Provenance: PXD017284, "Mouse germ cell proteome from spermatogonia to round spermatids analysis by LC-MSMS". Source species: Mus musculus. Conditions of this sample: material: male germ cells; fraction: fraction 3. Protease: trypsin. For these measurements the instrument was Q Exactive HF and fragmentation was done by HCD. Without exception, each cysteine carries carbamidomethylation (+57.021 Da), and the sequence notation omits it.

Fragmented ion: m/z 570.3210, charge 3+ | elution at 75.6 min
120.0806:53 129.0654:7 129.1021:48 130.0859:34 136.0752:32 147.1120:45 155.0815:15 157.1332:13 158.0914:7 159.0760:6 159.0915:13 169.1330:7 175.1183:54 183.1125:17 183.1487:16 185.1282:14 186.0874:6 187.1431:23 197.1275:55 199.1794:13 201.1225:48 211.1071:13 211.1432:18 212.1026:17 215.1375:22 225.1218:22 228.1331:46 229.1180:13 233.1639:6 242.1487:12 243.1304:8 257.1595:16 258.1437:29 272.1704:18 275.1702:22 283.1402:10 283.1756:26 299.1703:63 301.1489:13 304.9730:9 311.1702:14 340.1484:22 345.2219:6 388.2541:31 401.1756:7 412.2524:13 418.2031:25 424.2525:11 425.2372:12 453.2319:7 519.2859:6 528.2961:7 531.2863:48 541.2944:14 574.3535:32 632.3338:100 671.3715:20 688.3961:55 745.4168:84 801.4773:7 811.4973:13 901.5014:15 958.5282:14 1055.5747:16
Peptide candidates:
- LNALLEPGGVLTINER, probability 99%
Mods: none
Theoretical neutral mass: 1707.9519 Da
Mass error: -6.3 ppm
Bonds covered: 11 of 15
Protein match: Midasin (Mdn1, A2ANY6)
Location: 2250-2265
Observed mass: 1707.941 Da
Order taken from the database: L1-N2, L5-E6, G9-V10, N14-E15
Peak labels: 158.0914 [y1-NH3]; 175.1183 [y1]; 211.1071 [b2-NH3]; 212.1026 [internal PGG]; 228.1331 [b2]; 299.1703 [b3]; 311.1702 [internal PGGV]; 401.1756 [y3-NH3]; 412.2524 [b4]; 418.2031 [y3]; 424.2525 [internal PGGVL]; 519.2859 [y10-H2O++]; 528.2961 [y10++]; 531.2863 [y4]; 632.3338 [y5]; 745.4168 [y6]; 901.5014 [y8]; 958.5282 [y9]; 1055.5747 [y10]